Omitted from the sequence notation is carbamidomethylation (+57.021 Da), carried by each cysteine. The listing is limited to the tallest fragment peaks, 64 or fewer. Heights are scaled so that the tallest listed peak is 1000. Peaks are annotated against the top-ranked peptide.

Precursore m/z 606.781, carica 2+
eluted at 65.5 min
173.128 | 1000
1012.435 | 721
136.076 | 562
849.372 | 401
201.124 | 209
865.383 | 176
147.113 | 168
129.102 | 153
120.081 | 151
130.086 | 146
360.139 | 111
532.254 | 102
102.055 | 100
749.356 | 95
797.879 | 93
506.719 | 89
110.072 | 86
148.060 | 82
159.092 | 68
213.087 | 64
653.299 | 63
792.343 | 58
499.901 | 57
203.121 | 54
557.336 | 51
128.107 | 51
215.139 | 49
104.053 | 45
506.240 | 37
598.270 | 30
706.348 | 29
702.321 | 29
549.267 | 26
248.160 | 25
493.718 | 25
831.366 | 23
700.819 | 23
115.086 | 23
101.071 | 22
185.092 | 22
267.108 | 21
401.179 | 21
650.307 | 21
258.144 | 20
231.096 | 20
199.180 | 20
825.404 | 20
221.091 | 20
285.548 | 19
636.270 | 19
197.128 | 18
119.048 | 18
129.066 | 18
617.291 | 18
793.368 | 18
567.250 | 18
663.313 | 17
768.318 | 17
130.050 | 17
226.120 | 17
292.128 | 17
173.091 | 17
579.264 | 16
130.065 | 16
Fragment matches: y1 = 148.06, y3 = 360.14, y5 = 663.31, y6 = 792.34, y7 = 849.37, y8 = 1012.44, y8(2+) = 506.72, b2 = 201.12, b6 = 706.35, y1-H2O = 130.05, y7-H2O = 831.37, a2 = 173.13, precursor-NH3(2+) = 598.27, PD-CO internal = 185.09, PD internal = 213.09, YG internal = 221.09, Imm-E = 102.06, Imm-F = 120.08, Imm-Y = 136.08
Best hit: SIYGERFPDE - firm, 99%
PTMs: none
Formula: C54H77N13O19
Bonds covered: 7 of 9
From protein: Peptidyl-prolyl cis-trans isomerase B (PPIB, P23284)
Position in protein: 117-126
Protein's organism: Homo sapiens

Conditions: The sample was obtained from Homo sapiens. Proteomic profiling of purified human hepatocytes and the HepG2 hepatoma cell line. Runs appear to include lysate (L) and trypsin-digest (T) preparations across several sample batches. Experimental condition: method: Q Exactive, LC-MS/MS. MS/MS fragmentation: HCD.